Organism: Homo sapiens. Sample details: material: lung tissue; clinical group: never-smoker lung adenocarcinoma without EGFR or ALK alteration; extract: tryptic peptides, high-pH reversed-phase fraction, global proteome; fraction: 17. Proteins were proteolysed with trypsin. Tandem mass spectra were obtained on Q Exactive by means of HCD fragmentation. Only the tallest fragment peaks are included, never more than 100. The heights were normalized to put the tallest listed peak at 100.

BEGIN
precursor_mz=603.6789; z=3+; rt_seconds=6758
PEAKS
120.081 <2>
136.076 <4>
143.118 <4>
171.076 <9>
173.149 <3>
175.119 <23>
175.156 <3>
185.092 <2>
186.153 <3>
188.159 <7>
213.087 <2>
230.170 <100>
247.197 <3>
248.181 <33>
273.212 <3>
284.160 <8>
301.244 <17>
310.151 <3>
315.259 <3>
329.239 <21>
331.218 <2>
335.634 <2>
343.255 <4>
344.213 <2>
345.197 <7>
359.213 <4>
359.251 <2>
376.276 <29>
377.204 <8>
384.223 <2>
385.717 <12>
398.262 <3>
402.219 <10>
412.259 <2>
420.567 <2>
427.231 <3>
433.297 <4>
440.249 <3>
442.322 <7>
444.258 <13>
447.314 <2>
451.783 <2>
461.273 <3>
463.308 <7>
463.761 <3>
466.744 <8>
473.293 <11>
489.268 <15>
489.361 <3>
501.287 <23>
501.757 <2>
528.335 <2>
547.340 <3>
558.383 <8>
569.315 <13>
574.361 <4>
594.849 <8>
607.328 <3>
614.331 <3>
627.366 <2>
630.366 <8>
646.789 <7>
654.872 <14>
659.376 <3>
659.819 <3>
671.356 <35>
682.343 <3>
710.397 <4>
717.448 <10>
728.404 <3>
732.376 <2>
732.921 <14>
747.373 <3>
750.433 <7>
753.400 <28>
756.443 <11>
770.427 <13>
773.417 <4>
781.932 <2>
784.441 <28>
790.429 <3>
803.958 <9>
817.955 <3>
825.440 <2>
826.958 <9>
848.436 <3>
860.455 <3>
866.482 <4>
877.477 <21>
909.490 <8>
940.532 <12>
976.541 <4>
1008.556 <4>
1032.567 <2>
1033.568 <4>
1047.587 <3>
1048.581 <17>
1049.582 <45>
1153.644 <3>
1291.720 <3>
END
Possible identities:
1. [+229.1629]-DGVP[+15.9949]GLVGVP[+15.9949]GRP[+15.9949]GVR	75%
2. none of these	25%
Measured neutral mass: 1808.015 Da
Peak annotations: 175.119 = y1+, 444.258 = y4+, 770.427 = y7+, 385.717 = y7++, 463.761 = y9++, 654.872 = y13++, 732.921 = y15++, 345.197 = b1+, 402.219 = b2+, 501.287 = b3+, 614.331 = b4+, 671.356 = b5+, 784.441 = b6+, 940.532 = b8+, 817.955 = b15++, 427.231 = y4-NH3+, 753.400 = y7-NH3+, 377.204 = y7-NH3++, 909.490 = y9-NH3+, 1008.556 = y10-NH3+, 1291.720 = y13-NH3+, 473.293 = a3+, 756.443 = a6+, 284.160 = internal-P[+15.9949]GL, 440.249 = internal-P[+15.9949]GLVG, 230.170 = cleaved tag